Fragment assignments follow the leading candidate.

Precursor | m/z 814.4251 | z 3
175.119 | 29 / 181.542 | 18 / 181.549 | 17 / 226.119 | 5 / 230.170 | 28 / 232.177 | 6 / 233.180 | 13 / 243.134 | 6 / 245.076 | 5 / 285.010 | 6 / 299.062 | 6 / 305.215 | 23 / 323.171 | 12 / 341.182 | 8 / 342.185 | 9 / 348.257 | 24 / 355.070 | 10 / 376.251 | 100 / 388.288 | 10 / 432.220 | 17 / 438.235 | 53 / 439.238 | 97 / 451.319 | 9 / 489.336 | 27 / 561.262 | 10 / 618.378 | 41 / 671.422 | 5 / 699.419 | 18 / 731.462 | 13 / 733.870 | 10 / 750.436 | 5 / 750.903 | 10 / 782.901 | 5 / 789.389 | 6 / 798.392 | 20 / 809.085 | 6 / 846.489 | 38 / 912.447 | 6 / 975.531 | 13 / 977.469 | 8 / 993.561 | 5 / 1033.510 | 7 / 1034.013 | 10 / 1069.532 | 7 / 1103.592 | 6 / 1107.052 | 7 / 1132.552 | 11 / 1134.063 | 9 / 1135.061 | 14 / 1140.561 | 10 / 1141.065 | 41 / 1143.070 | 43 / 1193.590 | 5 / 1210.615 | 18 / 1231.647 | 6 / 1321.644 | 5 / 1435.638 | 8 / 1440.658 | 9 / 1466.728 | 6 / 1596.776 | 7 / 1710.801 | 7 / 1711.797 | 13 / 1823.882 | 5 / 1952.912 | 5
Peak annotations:
y1 +R 175.119
y3 +QE 432.220
y4 +E 561.262
y5 +K[+304.2071] 993.561
y7 +GC[+57.0215] 1210.615
y9 +QQ 1466.728
y9++ 733.870
y10++ +E 798.392
y11 +D 1710.801
y12 +I 1823.882
y12++ 912.447
y13 +E 1952.912
y14++ +I 1033.510
b1 +[+304.2071]-A 376.251
b2 +I 489.336
b3 +E 618.378
b4 +I 731.462
b5 +D 846.489
b6 +E 975.531
b7 +Q 1103.592
b8 +Q 1231.647
y7-NH3 1193.590
y8-NH3 1321.644
y10-H2O++ 789.389
a1 348.257
int. IE 243.134
int. DE 245.076
intact tag 305.215
y14++ isotope 1034.013
y11 isotope 1711.797
Proposed sequence: [+304.2071]-AIEIDEQQGC[+57.0215]K[+304.2071]EQER (very strong, 99%)
PTMs: a TMTpro tag on the N-terminus, carbamidomethylation on C10 and a TMTpro tag on K11; Theoretical neutral mass: 2440.2513 Da; Explained intensity: 48%; Bond coverage: 12 of 14; Protein's organism: Mus musculus; Measured neutral mass: 2440.253 Da

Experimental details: The sample was obtained from Mus musculus. Recorded for this sample: material: cerebellum; tmt mix: wild type and Fmr1 knockout. The digesting enzyme was trypsin. Peptides were fragmented with HCD and the spectra were recorded on Orbitrap Eclipse.